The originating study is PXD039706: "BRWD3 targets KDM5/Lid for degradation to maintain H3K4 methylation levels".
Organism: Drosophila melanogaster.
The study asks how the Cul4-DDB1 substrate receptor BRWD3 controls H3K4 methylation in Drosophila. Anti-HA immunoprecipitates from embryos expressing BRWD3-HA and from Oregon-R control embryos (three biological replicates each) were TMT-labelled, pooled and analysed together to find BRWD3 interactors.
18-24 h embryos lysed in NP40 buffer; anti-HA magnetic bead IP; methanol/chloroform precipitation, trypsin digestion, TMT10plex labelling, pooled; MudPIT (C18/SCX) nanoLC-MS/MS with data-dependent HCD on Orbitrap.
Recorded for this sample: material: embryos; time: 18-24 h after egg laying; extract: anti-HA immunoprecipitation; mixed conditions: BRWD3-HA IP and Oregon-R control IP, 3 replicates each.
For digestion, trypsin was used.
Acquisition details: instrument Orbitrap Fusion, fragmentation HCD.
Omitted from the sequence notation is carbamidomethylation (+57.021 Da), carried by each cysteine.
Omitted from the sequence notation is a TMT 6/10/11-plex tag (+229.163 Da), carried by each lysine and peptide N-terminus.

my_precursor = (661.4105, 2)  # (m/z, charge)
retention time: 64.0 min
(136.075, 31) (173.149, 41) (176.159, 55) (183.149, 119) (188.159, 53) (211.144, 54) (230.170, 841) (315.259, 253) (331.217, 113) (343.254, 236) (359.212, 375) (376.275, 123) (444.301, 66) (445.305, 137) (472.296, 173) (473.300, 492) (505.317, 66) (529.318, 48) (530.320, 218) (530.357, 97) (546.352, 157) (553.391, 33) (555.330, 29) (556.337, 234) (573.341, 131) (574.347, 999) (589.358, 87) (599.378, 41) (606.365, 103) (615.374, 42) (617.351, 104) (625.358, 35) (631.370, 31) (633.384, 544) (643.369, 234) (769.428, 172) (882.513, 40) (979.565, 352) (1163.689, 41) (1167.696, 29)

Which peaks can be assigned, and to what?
{"y1 +K": 376.28, "y2 +E": 505.32, "y3 +T": 606.37, "y4 +Y": 769.43, "y5 +I": 882.51, "y6 +P": 979.57, "b1 +L": 343.25, "b3 +PI": 553.39, "a1": 315.26, "immonium Y": 136.08, "intact tag": 230.17}

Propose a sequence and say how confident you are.
LPIYTEK, probability 99%